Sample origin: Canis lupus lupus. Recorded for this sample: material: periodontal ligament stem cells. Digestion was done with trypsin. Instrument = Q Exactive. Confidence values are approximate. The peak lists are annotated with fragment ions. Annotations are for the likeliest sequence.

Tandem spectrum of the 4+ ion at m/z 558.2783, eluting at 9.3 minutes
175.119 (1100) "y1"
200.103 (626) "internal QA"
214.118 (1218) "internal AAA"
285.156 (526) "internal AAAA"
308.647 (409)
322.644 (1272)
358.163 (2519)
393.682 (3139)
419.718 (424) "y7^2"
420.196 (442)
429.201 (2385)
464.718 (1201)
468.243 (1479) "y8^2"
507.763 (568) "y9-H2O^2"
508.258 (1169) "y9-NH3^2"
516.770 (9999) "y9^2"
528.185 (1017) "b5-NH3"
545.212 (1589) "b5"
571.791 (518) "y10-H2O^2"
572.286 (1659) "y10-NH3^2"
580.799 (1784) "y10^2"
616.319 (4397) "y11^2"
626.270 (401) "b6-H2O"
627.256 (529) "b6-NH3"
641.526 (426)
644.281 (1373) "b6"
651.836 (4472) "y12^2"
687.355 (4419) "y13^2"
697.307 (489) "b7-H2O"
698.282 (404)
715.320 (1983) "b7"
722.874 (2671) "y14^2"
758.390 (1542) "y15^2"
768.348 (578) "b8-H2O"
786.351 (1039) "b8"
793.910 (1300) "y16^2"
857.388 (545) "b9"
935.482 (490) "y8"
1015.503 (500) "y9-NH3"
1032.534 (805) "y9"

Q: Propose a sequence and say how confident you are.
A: QC[+57.0215]GQAVAAAAAAQPPGSHRPER
Reliability: 99%

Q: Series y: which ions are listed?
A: y1, y7, y8, y9, y10, y11, y12, y13, y14, y15 and y16.